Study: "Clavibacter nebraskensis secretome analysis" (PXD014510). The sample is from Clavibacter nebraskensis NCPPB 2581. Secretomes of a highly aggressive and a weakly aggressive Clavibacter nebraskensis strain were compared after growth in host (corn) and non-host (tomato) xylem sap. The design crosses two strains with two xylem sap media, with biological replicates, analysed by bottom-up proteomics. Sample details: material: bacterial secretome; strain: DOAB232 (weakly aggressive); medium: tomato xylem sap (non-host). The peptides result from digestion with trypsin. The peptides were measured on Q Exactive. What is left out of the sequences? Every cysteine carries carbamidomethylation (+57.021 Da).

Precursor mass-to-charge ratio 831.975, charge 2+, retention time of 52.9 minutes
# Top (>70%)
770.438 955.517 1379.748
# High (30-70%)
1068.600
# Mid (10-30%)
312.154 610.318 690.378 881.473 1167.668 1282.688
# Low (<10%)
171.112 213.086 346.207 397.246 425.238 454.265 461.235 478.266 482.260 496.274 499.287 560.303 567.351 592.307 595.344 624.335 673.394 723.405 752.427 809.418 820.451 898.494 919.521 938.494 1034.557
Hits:
1) VALPDVLGQPLVDAQK (99%)
Modified residues: none | Elemental formula: C75H127N19O23 | Theoretical neutral mass: 1661.9352 Da | Explained intensity: 96% | Bond coverage: 11 of 15 | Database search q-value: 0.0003 | Protein match: non-specific serine/threonine protein kinase (pknB, A0AAI8ZFJ2) | Measured neutral mass: 1661.935 Da | Residues whose order the peaks leave open: V1-A2, P10-L11, A14-K16
Marked peaks:
y9	955.517
y7	770.438
y13	1379.748
y10	1068.600
y11	1167.668
y13²⁺	690.378
y12	1282.688
y8-NH3	881.473
internal PDVLGQ	610.318
internal PDV	312.154
internal LPDV	425.238
y4	461.235
b6	595.344
y5	560.303
internal PLVDAQ	624.335
y7-H2O	752.427
internal PDVLG	482.260
internal PD	213.086
y8	898.494
b5	496.274
y9-NH3	938.494
y3	346.207
b2	171.112
a6	567.351
y9²⁺	478.266